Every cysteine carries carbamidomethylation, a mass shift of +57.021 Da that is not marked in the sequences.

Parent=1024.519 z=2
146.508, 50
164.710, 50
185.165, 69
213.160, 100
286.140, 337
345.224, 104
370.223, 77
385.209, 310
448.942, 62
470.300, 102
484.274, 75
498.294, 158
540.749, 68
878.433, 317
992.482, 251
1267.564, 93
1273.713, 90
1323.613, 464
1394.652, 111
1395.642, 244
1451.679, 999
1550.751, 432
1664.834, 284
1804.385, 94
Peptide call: GDLVLVGATTENPSYELNR
How sure: fairly confident, 90%
Not ruled out: none in contention
Mods: none; Elemental formula: C88H142N24O32; Bonds covered: 8 of 18; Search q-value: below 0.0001; Measured neutral mass: 2047.023 Da; Order taken from the database: G1-L3, T9-E11, P13-R19
Interpreted peaks:
* 185.165 = int(LV-CO)
* 213.160 = int(LV)
* 286.140 = b3
* 385.209 = b4
* 470.300 = a5
* 498.294 = b5
* 878.433 = y7
* 992.482 = y8
* 1323.613 = y11
* 1394.652 = y12
* 1451.679 = y13
* 1550.751 = y14

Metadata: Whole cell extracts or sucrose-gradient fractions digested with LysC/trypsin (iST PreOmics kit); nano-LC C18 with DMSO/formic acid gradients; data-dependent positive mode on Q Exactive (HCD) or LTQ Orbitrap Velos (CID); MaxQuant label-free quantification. Recorded for this sample: organism: Bdellovibrio bacteriovorus; material: cells; extract: whole cell extract; method: Q Exactive, HCD, 120 min gradient. Proteolytic enzyme: trypsin. MS2 fragmentation method: HCD.